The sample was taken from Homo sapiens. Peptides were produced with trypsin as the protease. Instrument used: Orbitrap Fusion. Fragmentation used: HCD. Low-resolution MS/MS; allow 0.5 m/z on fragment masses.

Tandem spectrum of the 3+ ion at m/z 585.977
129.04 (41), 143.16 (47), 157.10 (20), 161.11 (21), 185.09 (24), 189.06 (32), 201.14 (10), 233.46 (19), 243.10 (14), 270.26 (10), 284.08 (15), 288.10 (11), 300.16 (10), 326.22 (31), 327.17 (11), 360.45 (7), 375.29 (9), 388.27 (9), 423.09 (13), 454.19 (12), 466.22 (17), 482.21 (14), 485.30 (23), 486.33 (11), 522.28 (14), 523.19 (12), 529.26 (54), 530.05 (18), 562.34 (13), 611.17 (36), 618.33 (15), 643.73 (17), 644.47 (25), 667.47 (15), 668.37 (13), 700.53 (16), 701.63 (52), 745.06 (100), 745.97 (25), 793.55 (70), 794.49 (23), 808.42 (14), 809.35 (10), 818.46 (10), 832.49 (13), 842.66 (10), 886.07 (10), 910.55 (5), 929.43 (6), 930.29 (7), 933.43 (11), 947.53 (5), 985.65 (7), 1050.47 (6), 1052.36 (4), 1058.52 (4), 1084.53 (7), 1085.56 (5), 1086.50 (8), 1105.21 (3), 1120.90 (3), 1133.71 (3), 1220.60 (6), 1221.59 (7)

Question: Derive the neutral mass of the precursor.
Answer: (m/z − 1.00728) × 3 = 1754.909 Da.

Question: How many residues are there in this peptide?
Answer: Residues: 16.

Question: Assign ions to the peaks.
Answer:
| m/z | ion |
|---|---|
| 185.09 | y3++ |
| 466.22 | y4+ |
| 700.53 | y6+ |
| 910.55 | y8+ |
| 562.34 | y10++ |
| 375.29 | y10+++ |
| 643.73 | y11++ |
| 701.63 | y12++ |
| 745.06 | y13++ |
| 793.55 | y14++ |
| 157.10 | y1-H2O+ |
| 143.16 | a2+ |
| 529.26 | b10++ or y14+++ |

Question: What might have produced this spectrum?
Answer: GLPSDYGRPLSFPPPR (very strong, 99%)

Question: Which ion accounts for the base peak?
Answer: The ion y13++ gives the peak at m/z 745.06; it corresponds to the last 13 residues (SDYGRPLSFPPPR), charge 2+.